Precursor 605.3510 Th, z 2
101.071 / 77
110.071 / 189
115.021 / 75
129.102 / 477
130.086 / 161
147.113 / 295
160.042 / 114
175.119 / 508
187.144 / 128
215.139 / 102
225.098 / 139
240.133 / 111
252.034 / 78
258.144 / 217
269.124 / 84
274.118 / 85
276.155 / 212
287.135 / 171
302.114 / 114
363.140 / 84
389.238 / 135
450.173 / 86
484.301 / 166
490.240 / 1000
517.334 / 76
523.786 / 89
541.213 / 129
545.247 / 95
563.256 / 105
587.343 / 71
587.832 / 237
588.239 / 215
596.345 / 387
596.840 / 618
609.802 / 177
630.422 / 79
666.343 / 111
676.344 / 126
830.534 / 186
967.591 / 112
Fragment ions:
147.113,y1
276.155,y2
389.238,y3
517.334,y4
630.422,y5
830.534,y7
967.591,y8
484.301,y8^2
129.102,y1-H2O
130.086,y1-NH3
258.144,y2-H2O
225.098,b2-H2O
363.140,b3-NH3
450.173,b4-NH3
563.256,b5-NH3
676.344,b6-NH3
523.786,b9-NH3^2
101.071,a1
596.345,parent-H2O^2
596.840,parent-NH3^2
110.071,Imm-H
Proposed peptide: QNHSILKIEK
Conf.: almost certain
Mods: none | Molecular formula: C53H92N16O16 | Calculated monoisotopic mass: 1208.6877 Da | Mass error: -0.2 ppm | Intensity explained: 53% | Cleavages seen: 7 of 9 | Source protein: BAG family molecular chaperone regulator 5 (BAG5, Q9UL15) | Observed mass: 1208.687 Da

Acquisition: Sampled organism(s): Homo sapiens. Conditions of this sample: material: ejaculated spermatozoa. The digestion used trypsin. The peptide ions were fragmented by HCD.